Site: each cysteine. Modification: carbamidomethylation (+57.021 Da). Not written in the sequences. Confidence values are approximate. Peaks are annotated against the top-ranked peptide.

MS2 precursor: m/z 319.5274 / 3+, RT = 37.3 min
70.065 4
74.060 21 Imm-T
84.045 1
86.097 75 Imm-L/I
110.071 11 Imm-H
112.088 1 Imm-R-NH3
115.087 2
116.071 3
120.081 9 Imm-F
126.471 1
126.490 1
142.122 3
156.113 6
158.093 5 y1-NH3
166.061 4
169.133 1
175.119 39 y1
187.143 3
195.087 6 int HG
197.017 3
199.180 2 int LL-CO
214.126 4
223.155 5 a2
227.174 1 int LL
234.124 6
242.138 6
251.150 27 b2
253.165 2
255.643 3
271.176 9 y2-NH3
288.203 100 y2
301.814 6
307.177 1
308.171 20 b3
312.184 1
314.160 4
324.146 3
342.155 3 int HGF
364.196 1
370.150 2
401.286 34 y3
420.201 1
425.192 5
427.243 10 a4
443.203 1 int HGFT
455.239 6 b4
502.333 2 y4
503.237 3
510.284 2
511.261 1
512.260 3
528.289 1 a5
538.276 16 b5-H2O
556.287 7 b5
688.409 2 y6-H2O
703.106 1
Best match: LHGFTLLR (confident)
Intensity explained: 83%
Cleavages seen: 6 of 7
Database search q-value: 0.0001
Protein's organism: Sordaria macrospora
Observed mass: 955.560 Da

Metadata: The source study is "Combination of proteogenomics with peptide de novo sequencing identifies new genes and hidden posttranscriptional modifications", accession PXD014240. Sample from Sordaria macrospora. The sample: strain: R19027 (wild type); genotype: wild type; genome: PRJNA391581; material: mycelium; time: 7 days; medium: BMM liquid medium; method: trypsin digestion, pH 8. Digested with trypsin.